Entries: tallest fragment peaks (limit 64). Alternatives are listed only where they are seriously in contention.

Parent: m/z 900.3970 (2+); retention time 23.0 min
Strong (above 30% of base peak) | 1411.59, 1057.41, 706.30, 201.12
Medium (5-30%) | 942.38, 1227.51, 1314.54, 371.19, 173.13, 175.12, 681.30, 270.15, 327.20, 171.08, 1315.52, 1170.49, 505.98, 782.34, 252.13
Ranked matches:
1) VTSTPSGIDC[+57.0215]TSTC[+57.0215]SAR | 99%
Matched intensity: 92% | Bonds covered: 10 of 16 | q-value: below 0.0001 | Order not shown by the fragments: V1-T2, S3-T4, S12-A16
Fragment annotation:
  175.12 y1
  681.30 y6
  782.34 y7
  942.38 y8
  1057.41 y9
  1170.49 y10
  1227.51 y11
  1314.54 y12
  1411.59 y13
  706.30 y13^2+
  201.12 b2
  270.15 b3-H2O
  371.19 b4-H2O
  173.13 a2

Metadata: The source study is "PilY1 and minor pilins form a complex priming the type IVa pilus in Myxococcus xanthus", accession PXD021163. Organism of origin: Myxococcus xanthus DK 1622. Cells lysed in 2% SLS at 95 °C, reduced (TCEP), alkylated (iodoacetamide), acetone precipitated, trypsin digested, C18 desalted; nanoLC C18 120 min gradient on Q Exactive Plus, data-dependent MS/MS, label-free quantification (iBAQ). Sample details: strain: DK1622 derivative. Protease used: trypsin.